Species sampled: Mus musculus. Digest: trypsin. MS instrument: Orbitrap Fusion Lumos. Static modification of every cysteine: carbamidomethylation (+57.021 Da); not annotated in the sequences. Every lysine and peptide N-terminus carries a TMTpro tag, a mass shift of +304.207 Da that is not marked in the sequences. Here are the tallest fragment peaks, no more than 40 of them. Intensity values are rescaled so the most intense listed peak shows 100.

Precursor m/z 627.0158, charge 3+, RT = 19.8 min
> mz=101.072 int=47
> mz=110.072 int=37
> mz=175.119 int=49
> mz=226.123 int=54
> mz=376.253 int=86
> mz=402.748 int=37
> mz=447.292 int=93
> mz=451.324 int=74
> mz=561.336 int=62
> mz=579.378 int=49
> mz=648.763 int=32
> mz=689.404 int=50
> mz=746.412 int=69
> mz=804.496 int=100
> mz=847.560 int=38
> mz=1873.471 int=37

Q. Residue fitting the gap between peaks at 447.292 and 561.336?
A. Gap: 114.044 | Match: asparagine (N) | Residue mass: 114.043

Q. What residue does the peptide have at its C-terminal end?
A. Lysine, written K.

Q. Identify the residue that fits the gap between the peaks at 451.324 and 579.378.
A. Gap 128.054: glutamine (Q), residue mass 128.059.

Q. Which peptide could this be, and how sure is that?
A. AANQGNSQPQQK [99%]

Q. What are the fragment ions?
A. y1 +K (451.324) | y2 +Q (579.378) | y4 +PQ (804.496) | y4²⁺ (402.748) | b1 +A (376.253) | b2 +A (447.292) | b3 +N (561.336) | b5 +QG (746.412) | imm Q (101.072)

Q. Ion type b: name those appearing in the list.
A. b1, b2, b3 and b5.

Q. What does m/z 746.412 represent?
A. Ion: b5. m/z: 746.412. Corresponds to the first 5 residues (AANQG), charge 1+.